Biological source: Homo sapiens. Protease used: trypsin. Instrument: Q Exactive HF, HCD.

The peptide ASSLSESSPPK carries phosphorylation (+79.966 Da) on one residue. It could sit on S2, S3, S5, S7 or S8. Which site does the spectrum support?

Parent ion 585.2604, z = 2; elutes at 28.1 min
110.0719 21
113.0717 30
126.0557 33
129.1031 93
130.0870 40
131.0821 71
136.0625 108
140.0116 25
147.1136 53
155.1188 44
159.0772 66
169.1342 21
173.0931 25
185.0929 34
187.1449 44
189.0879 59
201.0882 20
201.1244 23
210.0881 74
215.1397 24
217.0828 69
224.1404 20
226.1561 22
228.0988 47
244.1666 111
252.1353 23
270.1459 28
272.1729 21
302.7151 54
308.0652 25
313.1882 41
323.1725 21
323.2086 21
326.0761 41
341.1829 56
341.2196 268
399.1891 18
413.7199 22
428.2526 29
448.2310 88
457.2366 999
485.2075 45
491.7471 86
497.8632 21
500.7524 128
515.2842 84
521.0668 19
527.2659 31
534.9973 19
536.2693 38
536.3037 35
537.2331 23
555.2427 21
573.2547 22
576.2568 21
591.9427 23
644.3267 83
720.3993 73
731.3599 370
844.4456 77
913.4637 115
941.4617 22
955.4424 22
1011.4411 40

b2 at 159.0772 and y9 at 1011.4411 can be matched with the modification on S3, but not with it on S2. b3 at 326.0761, y7 at 731.3599 and y8 at 844.4456 will fit S3 but will not fit S5. Putting the modification on S3 matches y5 at 515.2842, y6 at 644.3267 and y7 at 731.3599; putting it on S7 does not. The peptide is ASS(ph)LSESSPPK, with the modification on S3.

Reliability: 99%
Explained peaks: 129.1031 -> y1-H2O; 130.0870 -> y1-NH3; 131.0821 -> a2; 147.1136 -> y1; 159.0772 -> b2; 185.0929 -> internal-SP; 189.0879 -> internal-SE-CO; 201.1244 -> internal-LS; 217.0828 -> internal-SE; 226.1561 -> y2-H2O; 228.0988 -> b3-H3PO4; 244.1666 -> y2; 308.0652 -> b3-H2O; 323.2086 -> y3-H2O; 326.0761 -> b3; 341.1829 -> b4-H3PO4; 341.2196 -> y3; 413.7199 -> y8-H2O²⁺; 428.2526 -> y4; 457.2366 -> y9-H3PO4²⁺; 500.7524 -> y10-H3PO4²⁺; 515.2842 -> y5; 536.2693 -> precursor-H3PO4²⁺; 576.2568 -> precursor-H2O²⁺; 644.3267 -> y6; 731.3599 -> y7; 844.4456 -> y8; 913.4637 -> y9-H3PO4; 1011.4411 -> y9